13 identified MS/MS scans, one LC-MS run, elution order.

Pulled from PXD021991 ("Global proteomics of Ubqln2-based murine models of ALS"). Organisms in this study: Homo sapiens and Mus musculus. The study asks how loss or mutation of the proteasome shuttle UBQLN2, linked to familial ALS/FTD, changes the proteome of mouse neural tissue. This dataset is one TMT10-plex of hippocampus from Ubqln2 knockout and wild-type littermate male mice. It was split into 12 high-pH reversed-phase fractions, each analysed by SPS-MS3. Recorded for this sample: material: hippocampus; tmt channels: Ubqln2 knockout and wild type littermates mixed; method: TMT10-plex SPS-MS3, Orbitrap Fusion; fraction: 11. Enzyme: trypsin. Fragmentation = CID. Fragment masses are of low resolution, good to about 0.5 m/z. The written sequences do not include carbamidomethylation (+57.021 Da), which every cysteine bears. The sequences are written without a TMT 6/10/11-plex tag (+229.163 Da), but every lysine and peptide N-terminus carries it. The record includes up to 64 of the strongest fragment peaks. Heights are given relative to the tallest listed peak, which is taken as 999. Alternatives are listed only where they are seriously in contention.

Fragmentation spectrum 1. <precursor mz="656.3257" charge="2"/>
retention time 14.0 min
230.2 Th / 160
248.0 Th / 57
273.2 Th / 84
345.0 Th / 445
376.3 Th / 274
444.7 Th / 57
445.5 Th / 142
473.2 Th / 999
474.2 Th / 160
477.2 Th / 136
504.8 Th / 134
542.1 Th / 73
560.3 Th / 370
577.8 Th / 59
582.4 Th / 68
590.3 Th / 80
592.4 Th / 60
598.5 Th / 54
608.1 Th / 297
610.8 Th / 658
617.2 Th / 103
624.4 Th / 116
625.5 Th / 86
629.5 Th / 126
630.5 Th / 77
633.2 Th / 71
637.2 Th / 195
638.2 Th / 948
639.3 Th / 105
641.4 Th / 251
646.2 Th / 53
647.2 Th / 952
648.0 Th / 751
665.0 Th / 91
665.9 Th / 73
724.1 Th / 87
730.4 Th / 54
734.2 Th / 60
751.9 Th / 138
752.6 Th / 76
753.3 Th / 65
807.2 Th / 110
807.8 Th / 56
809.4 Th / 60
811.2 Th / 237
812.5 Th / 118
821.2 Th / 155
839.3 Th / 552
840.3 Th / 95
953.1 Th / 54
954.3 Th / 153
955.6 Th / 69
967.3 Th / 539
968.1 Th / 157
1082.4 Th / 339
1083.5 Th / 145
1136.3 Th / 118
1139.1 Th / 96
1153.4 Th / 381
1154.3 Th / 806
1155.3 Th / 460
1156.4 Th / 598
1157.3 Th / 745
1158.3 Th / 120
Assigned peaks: 345.0 -> b1 | 376.3 -> y1 | 473.2 -> y2 | 474.2 -> y2 13C | 477.2 -> a2 | 542.1 -> y3-H2O | 560.3 -> y3 | 637.2 -> a3 | 665.0 -> b3 | 734.2 -> b4-H2O | 807.2 -> y5 | 811.2 -> a5 | 821.2 -> b5-H2O | 839.3 -> b5 | 840.3 -> b5 13C | 967.3 -> y6
Best candidate: DCCSSPK
ID confidence: secure
Also possible: none
Modified residues: only the fixed ones
Theoretical neutral mass: 1310.6365 Da
Source protein: G protein-regulated inducer of neurite outgrowth 1 (Gprin1, Q3UNH4)
Position in protein: 3-9
Order not shown by the fragments: none

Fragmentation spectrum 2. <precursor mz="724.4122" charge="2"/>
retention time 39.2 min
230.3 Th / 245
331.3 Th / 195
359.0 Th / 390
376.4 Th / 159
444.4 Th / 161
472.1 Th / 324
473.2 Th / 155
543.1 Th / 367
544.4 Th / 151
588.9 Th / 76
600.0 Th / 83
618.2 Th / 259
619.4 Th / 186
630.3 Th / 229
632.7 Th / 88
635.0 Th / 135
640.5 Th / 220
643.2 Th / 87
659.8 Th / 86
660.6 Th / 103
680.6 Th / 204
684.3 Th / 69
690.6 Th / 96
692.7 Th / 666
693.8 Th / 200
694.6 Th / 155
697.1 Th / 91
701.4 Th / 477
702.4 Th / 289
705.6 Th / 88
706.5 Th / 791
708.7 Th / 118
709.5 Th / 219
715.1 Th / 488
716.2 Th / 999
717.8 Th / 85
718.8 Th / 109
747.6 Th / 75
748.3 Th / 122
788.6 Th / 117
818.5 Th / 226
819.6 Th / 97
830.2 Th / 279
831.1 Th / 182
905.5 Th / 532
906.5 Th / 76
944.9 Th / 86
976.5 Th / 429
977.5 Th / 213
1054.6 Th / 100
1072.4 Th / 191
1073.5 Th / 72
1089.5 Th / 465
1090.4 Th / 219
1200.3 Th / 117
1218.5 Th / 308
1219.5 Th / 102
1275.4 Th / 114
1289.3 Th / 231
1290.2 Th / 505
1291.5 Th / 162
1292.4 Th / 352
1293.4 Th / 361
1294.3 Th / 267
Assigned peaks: 359.0 -> b1 | 376.4 -> y1 | 444.4 -> a2 or y6-H2O^2 | 472.1 -> b2 | 543.1 -> b3 | 618.2 -> y3 | 630.3 -> b4 | 684.3 -> b5-NH3 | 701.4 -> b5 | 715.1 -> prec-H2O^2 | 716.2 -> prec-NH3^2 | 747.6 -> y4 | 818.5 -> y5 | 819.6 -> y5 13C | 830.2 -> b6 | 831.1 -> b6 13C | 905.5 -> y6 | 906.5 -> y6 13C | 976.5 -> y7 | 977.5 -> y7 13C | 1054.6 -> b8-H2O | 1072.4 -> b8 | 1073.5 -> b8 13C | 1089.5 -> y8 | 1090.4 -> y8 13C
Best candidate: ELASAEQNK
ID confidence: secure
Also possible: none
Modified residues: only the fixed ones
Theoretical neutral mass: 1446.8084 Da
Source protein: DNA repair protein RAD50 (Rad50, P70388)
Position in protein: 600-608
Order not shown by the fragments: Q7-N8

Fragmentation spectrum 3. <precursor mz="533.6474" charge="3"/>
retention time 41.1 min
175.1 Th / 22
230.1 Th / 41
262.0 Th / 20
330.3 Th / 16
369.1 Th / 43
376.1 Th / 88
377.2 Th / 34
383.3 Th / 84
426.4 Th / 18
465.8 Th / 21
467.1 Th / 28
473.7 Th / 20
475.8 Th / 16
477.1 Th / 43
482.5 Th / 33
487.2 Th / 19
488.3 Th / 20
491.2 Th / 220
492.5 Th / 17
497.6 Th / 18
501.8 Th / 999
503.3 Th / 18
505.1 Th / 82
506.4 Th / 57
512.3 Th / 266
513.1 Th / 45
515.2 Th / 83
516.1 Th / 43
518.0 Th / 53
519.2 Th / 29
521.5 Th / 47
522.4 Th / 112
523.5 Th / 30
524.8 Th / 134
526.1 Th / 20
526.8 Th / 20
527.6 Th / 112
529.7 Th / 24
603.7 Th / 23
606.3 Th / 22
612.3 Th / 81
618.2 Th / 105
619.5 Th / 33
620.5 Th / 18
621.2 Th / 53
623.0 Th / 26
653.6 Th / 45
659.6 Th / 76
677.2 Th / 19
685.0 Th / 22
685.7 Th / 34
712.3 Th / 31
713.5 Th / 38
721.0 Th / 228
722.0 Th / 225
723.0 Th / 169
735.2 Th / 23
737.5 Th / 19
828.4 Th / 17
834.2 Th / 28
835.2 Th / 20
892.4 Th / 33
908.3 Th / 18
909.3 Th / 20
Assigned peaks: 376.1 -> y1 | 383.3 -> b4^2 | 491.2 -> b6^2 | 505.1 -> y2 | 527.6 -> prec-H2O^3 | 612.3 -> b8^2 | 618.2 -> y3
Best candidate: HRIESELEK
ID confidence: secure
Also possible: none
Modified residues: only the fixed ones
Theoretical neutral mass: 1597.9194 Da
Order not shown by the fragments: H1-E4, S5-E6

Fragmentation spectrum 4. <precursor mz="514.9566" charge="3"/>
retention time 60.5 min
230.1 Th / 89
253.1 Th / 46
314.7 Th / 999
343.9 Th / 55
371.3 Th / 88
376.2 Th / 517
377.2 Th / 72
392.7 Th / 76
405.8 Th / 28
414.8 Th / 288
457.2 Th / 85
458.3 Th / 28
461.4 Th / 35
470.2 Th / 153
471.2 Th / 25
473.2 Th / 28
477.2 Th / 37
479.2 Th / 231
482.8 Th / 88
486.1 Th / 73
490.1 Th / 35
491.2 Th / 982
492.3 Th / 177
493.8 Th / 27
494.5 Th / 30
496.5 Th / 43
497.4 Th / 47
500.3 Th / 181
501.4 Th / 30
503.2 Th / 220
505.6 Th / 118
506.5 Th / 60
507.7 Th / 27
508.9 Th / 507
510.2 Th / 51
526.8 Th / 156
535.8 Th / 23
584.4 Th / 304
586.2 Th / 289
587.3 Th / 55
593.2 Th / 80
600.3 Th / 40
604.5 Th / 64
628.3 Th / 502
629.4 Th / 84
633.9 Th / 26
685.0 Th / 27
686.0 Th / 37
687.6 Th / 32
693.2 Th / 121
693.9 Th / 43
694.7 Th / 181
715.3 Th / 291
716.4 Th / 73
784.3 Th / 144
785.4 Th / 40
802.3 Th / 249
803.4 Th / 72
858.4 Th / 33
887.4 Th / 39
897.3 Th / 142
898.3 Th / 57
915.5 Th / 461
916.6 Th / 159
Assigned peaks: 314.7 -> y3^2 | 371.3 -> y4^2 | 376.2 -> y1 | 377.2 -> y1 13C | 414.8 -> y5^2 | 457.2 -> b2 | 470.2 -> y6-H2O^2 | 473.2 -> y2-H2O | 479.2 -> y6^2 | 491.2 -> y2 | 492.3 -> y2 13C | 508.9 -> prec-H2O^3 | 526.8 -> b7^2 | 584.4 -> b8^2 | 586.2 -> b3 | 587.3 -> b3 13C | 600.3 -> y8^2 | 628.3 -> y3 | 629.4 -> y3 13C | 715.3 -> b4 | 716.4 -> b4 13C | 784.3 -> b5-H2O | 785.4 -> b5-H2O 13C | 802.3 -> b5 | 803.4 -> b5 13C | 915.5 -> b6 | 916.6 -> b6 13C
Best candidate: NLEESLHDK
ID confidence: secure
Also possible: none
Modified residues: only the fixed ones
Theoretical neutral mass: 1541.8455 Da
Order not shown by the fragments: none

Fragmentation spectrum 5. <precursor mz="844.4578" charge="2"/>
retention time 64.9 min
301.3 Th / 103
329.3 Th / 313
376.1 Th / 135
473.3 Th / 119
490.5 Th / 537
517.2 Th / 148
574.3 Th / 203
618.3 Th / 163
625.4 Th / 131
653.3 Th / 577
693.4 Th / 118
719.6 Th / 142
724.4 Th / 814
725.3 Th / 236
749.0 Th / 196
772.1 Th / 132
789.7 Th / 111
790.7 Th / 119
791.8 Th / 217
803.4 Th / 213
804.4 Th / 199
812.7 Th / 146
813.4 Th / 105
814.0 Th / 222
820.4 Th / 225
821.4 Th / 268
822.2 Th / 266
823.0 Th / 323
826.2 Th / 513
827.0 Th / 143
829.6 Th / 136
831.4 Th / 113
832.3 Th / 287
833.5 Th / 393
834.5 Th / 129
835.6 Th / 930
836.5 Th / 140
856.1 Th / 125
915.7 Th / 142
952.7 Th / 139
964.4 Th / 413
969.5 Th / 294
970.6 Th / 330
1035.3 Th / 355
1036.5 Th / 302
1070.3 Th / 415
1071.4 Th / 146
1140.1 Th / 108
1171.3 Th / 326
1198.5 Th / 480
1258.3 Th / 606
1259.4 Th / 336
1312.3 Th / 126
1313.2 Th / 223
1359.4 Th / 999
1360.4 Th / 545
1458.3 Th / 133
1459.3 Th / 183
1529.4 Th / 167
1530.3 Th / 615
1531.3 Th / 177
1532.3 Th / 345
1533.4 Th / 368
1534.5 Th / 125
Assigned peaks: 301.3 -> a1 | 329.3 -> b1 | 376.1 -> y1 | 473.3 -> y2-NH3 | 490.5 -> y2 | 517.2 -> b3 | 618.3 -> b4 | 653.3 -> y3 | 724.4 -> y4 | 725.3 -> y4 13C | 833.5 -> b6 | 834.5 -> b6 13C | 835.6 -> prec-H2O^2 | 964.4 -> b7 | 969.5 -> y6 | 1035.3 -> b8 | 1070.3 -> y7 | 1071.4 -> y7 13C | 1171.3 -> y8 | 1198.5 -> b9 | 1258.3 -> y9 | 1259.4 -> y9 13C | 1359.4 -> y10 | 1360.4 -> y10 13C
Best candidate: VTSTTNMAYNK
ID confidence: secure
Also possible: none
Modified residues: only the fixed ones
Theoretical neutral mass: 1686.9017 Da
Source protein: PDZ and LIM domain protein 5 (Pdlim5, Q8CI51)
Position in protein: 117-127
Order not shown by the fragments: none

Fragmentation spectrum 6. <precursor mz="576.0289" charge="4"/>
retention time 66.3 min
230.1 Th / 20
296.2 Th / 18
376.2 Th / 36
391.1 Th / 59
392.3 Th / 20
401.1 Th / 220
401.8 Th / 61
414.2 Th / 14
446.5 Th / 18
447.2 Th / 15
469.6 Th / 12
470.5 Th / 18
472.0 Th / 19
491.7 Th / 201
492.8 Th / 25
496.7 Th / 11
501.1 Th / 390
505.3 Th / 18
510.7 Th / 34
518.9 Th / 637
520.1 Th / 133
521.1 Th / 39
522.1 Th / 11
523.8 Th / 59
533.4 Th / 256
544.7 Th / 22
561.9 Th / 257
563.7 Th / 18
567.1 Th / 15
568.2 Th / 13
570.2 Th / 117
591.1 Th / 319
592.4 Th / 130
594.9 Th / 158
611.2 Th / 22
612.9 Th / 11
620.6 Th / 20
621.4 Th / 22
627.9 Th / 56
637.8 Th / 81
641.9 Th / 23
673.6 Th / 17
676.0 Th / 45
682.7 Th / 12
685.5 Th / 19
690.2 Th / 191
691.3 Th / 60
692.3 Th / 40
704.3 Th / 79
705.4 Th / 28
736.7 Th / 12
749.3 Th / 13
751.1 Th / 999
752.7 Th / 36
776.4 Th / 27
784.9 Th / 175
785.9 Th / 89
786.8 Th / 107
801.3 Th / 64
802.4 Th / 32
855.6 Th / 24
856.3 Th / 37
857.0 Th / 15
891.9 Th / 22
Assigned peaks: 391.1 -> y3 | 401.1 -> y7^2 | 501.1 -> b10^3 | 510.7 -> b6^2 | 520.1 -> y4 | 521.1 -> y4 13C | 533.4 -> b11^3 | 591.1 -> y5 | 592.4 -> b7^2 or y15^3 | 637.8 -> b14^3 or y16^3 | 704.3 -> y6 | 705.4 -> y6 13C | 751.1 -> b10^2 | 801.3 -> y7 | 802.4 -> y7 13C
Best candidate: CHLQDHYGPYPLAESER
ID confidence: secure
Also possible: none
Modified residues: only the fixed ones
Theoretical neutral mass: 2300.0847 Da
Order not shown by the fragments: C1-H6, Y7-Y10, S15-R17

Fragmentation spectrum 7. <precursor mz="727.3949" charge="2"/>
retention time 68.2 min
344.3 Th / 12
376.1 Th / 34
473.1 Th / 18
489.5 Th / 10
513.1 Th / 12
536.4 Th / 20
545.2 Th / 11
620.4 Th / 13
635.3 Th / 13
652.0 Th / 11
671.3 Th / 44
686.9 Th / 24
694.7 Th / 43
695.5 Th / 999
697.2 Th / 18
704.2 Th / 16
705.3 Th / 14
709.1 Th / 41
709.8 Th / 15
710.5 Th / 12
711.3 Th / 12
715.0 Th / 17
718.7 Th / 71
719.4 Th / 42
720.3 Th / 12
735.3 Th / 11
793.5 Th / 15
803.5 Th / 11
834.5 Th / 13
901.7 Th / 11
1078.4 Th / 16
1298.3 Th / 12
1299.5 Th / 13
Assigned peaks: 376.1 -> y1 | 719.4 -> y4 | 720.3 -> y4 13C
Best candidate: NEM(ox)DVMIK
ID confidence: probable
Also possible: none
Modified residues: oxidation on M3
Theoretical neutral mass: 1452.7722 Da
Source protein: Inositol monophosphatase 1 (Impa1, O55023)
Position in protein: 29-36
Order not shown by the fragments: N1-D4, V5-I7

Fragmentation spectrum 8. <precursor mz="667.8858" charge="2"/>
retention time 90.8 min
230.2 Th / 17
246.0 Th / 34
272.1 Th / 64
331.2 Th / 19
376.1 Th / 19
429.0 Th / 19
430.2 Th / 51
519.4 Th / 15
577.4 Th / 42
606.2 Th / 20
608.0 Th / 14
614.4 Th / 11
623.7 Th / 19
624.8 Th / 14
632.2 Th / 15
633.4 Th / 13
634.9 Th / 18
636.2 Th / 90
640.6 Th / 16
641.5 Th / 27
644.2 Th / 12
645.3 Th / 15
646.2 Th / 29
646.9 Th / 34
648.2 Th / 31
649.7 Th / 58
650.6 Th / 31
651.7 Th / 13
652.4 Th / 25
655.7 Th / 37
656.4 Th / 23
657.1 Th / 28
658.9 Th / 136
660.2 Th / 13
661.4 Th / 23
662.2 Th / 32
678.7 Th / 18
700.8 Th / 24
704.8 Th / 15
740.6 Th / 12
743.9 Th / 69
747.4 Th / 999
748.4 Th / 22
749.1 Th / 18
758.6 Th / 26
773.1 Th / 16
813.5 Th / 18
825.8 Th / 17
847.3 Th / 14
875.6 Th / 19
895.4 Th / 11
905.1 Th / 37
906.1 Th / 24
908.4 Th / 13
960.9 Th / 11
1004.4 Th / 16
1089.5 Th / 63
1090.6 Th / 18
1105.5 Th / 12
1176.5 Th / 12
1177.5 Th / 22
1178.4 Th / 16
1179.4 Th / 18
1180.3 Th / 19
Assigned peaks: 246.0 -> y2 | 430.2 -> b2 | 577.4 -> b3 | 648.2 -> a4 | 658.9 -> prec-H2O^2 | 1089.5 -> b8 | 1090.6 -> b8 13C
Best candidate: TVFVGNLEAR
ID confidence: probable
Also possible: none
Modified residues: only the fixed ones
Theoretical neutral mass: 1333.7557 Da
Order not shown by the fragments: T1-V2, V4-E8, A9-R10

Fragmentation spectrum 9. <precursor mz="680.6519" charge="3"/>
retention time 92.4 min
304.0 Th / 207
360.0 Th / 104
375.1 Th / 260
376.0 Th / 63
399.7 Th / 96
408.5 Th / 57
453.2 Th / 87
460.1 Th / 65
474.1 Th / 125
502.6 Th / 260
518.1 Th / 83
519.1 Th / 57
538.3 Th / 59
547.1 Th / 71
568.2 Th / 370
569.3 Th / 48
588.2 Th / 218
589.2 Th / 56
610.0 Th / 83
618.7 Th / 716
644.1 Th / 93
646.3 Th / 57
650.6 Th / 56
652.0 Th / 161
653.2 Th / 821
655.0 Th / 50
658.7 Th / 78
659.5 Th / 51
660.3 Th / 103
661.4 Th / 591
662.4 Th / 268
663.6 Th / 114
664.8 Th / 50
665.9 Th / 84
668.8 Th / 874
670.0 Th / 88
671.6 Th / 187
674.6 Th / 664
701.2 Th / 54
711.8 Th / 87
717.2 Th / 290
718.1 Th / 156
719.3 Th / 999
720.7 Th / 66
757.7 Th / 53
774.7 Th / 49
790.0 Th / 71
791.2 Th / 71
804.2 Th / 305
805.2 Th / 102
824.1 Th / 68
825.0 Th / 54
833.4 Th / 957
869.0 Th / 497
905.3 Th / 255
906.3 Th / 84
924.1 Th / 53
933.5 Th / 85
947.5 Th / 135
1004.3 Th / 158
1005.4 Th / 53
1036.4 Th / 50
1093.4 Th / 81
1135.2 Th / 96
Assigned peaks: 304.0 -> y2 | 375.1 -> y3 | 376.0 -> y3 13C | 453.2 -> y8^2 | 474.1 -> y4 | 538.3 -> y10-H2O^2 | 547.1 -> y10^2 | 568.2 -> b8^2 | 588.2 -> y5 | 589.2 -> y5 13C | 618.7 -> b9^2 | 653.2 -> b10-H2O^2 | 661.4 -> y12^2 | 674.6 -> prec-H2O^3 | 701.2 -> b4-H2O | 711.8 -> y13^2 | 717.2 -> y6 | 718.1 -> y6 13C | 719.3 -> b4 | 774.7 -> b12-H2O^2 | 804.2 -> y7 | 805.2 -> y7 13C | 833.4 -> b13^2 | 869.0 -> b14^2 | 905.3 -> y8 | 906.3 -> y8 13C | 933.5 -> b15^2 | 947.5 -> b6 | 1004.3 -> b7 | 1005.4 -> b7 13C | 1036.4 -> y9 | 1093.4 -> y10
Best candidate: DCLTPMGMTSENVAER
ID confidence: secure
Also possible: none
Modified residues: only the fixed ones
Theoretical neutral mass: 2038.9325 Da
Source protein: 3-ketoacyl-CoA thiolase A, peroxisomal (Acaa1a, Q921H8)
Position in protein: 176-191
Order not shown by the fragments: D1-L3, P5-M6

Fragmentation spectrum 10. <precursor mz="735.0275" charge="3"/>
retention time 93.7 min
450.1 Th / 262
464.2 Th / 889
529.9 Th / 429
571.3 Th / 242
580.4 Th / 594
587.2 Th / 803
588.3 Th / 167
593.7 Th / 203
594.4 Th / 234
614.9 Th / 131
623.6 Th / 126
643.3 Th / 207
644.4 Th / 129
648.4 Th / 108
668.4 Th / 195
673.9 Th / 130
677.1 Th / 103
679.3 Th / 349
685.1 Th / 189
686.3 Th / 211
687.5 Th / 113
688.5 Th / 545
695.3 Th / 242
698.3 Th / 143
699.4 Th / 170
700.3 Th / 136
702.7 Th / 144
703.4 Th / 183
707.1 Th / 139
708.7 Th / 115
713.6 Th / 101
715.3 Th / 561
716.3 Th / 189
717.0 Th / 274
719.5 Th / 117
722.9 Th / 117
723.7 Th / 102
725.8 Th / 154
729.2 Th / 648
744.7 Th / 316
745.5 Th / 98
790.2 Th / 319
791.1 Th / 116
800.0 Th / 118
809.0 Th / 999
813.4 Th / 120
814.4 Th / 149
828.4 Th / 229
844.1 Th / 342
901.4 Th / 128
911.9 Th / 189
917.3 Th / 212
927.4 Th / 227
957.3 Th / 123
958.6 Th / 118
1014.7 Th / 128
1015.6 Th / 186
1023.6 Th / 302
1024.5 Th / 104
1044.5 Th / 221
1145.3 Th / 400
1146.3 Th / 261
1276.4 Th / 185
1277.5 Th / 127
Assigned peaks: 464.2 -> b6^2 | 529.9 -> b7^2 | 571.3 -> b8-H2O^2 | 580.4 -> b8^2 | 587.2 -> y5 | 588.3 -> y5 13C | 614.9 -> b9-H2O^2 | 679.3 -> b10-H2O^2 | 688.5 -> b10^2 | 698.3 -> y6-NH3 or y12-H2O^2 | 715.3 -> y6 | 716.3 -> y6 13C | 729.2 -> prec-H2O^3 | 744.7 -> b11^2 | 790.2 -> b5 | 791.1 -> b5 13C | 800.0 -> b12-H2O^2 | 809.0 -> b12^2 | 828.4 -> y7 | 844.1 -> y14^2 | 927.4 -> b6 | 1044.5 -> y9
Best candidate: SAECLHMTSELQPSLDR
ID confidence: secure
Also possible: none
Modified residues: only the fixed ones
Theoretical neutral mass: 2202.0612 Da
Source protein: Regulating synaptic membrane exocytosis protein 1 (Rims1, Q99NE5)
Position in protein: 866-882
Order not shown by the fragments: S1-E3, C4-L5, S9-E10, P13-R17

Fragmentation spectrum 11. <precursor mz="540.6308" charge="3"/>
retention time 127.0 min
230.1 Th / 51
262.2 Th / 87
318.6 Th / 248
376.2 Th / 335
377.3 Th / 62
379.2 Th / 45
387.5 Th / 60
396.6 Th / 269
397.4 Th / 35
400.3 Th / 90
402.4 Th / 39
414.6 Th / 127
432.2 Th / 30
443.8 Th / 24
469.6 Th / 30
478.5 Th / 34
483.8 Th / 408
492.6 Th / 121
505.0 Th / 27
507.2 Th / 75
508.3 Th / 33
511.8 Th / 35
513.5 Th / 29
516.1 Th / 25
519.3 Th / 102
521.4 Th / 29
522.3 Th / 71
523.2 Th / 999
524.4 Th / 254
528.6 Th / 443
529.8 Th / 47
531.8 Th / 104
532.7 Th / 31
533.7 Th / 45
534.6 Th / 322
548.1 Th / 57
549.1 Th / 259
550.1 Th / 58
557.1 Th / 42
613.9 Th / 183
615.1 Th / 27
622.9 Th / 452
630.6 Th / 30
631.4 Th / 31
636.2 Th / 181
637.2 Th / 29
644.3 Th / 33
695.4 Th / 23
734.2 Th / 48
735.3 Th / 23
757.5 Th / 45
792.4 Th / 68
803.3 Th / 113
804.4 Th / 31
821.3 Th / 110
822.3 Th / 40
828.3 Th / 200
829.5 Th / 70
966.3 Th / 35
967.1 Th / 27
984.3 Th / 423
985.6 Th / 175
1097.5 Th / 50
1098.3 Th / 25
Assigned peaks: 262.2 -> y2^2 | 318.6 -> y3^2 | 376.2 -> y1 | 377.3 -> y1 13C | 400.3 -> y4^2 | 443.8 -> y5^2 | 483.8 -> b6-H2O^2 | 492.6 -> b6^2 | 523.2 -> y2 | 524.4 -> y2 13C | 534.6 -> prec-H2O^3 | 549.1 -> b7^2 | 613.9 -> b8-H2O^2 | 622.9 -> b8^2 | 631.4 -> y8^2 | 636.2 -> y3 | 637.2 -> y3 13C | 734.2 -> b4 | 735.3 -> b4 13C | 803.3 -> b5-H2O | 804.4 -> b5-H2O 13C | 821.3 -> b5 | 822.3 -> b5 13C | 984.3 -> b6 | 1097.5 -> b7 | 1098.3 -> b7 13C
Best candidate: EIFDSYIM(ox)K
ID confidence: secure
Also possible: none
Modified residues: oxidation on M8
Theoretical neutral mass: 1618.8682 Da
Order not shown by the fragments: I2-D4

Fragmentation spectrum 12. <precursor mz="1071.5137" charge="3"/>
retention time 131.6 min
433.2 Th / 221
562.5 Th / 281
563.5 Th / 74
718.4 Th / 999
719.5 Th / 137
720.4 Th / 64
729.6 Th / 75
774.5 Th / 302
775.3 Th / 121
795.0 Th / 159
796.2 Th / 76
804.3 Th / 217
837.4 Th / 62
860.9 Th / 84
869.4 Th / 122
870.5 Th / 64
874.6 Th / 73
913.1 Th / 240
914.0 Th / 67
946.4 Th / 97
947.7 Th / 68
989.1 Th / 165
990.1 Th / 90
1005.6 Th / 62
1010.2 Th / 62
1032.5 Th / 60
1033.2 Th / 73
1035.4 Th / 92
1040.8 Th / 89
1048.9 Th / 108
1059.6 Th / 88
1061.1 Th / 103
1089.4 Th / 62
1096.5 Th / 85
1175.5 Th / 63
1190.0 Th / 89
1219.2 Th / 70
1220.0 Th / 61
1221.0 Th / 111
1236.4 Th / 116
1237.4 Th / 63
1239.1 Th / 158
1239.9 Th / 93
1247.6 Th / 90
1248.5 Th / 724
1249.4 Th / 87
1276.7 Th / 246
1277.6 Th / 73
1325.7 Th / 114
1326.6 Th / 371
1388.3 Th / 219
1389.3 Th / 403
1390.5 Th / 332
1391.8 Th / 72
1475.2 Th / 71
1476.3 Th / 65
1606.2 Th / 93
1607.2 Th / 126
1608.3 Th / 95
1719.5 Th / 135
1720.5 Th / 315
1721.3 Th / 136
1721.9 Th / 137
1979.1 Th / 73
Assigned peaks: 433.2 -> y2 | 562.5 -> y3 | 563.5 -> y3 13C | 718.4 -> y5 | 719.5 -> y5 13C | 729.6 -> b13-H2O^2 | 774.5 -> b5 | 775.3 -> b5 13C | 795.0 -> b14-H2O^2 or y13-H2O^2 | 804.3 -> y13^2 or b14^2 | 869.4 -> y14^2 | 874.6 -> y7 | 913.1 -> y15^2 | 946.4 -> b7 | 989.1 -> b17^2 | 1096.5 -> y19-H2O^2 | 1190.0 -> b21-H2O^2 or b21-NH3^2 | 1220.0 -> y22^2 | 1236.4 -> y10 | 1237.4 -> y10 13C | 1239.1 -> b22-H2O^2 | 1248.5 -> b22^2 | 1276.7 -> b23^2 | 1326.6 -> b24^2
Best candidate: LTCAVGDGGNDVSMIQESDCGVGVEGK
ID confidence: probable
Also possible: none
Modified residues: only the fixed ones
Theoretical neutral mass: 3211.5201 Da
Order not shown by the fragments: L1-V5, G6-D7, G8-V12, M14-E17, S18-C20, G21-V22, G26-K27

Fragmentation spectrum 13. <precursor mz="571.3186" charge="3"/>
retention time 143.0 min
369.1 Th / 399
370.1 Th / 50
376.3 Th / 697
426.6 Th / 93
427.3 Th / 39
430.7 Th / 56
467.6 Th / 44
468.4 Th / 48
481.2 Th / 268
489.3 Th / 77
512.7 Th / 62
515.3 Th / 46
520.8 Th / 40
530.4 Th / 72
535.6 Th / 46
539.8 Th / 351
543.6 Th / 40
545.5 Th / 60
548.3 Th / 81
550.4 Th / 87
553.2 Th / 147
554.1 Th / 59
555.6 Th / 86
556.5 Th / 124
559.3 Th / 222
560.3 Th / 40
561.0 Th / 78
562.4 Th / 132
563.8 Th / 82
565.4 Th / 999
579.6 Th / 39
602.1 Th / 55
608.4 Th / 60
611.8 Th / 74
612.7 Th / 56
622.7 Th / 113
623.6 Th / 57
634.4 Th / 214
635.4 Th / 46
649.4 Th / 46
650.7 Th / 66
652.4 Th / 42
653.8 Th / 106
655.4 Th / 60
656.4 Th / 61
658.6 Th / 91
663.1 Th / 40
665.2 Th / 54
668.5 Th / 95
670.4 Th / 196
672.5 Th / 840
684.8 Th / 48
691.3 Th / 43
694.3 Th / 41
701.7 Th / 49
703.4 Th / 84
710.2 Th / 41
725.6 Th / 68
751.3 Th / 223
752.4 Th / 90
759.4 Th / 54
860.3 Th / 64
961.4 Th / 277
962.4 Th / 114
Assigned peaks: 369.1 -> y3 | 376.3 -> y6^2 | 426.6 -> y7^2 | 481.2 -> b7^2 | 539.8 -> y9^2 | 565.4 -> prec-H2O^3 | 622.7 -> b9^2 | 634.4 -> b4 | 635.4 -> b4 13C | 672.5 -> b10^2 | 691.3 -> y12^2 | 703.4 -> a5 | 751.3 -> y6 | 752.4 -> y6 13C | 860.3 -> b6 | 961.4 -> b7 | 962.4 -> b7 13C
Best candidate: TGVFPETPWVPPR
ID confidence: secure
Also possible: none
Modified residues: only the fixed ones
Theoretical neutral mass: 1710.9296 Da
Source protein: 1-acyl-sn-glycerol-3-phosphate acyltransferase delta (Agpat4, Q8K4X7)
Position in protein: 291-303
Order not shown by the fragments: G2-F4, P5-E6, P8-W9, P11-R13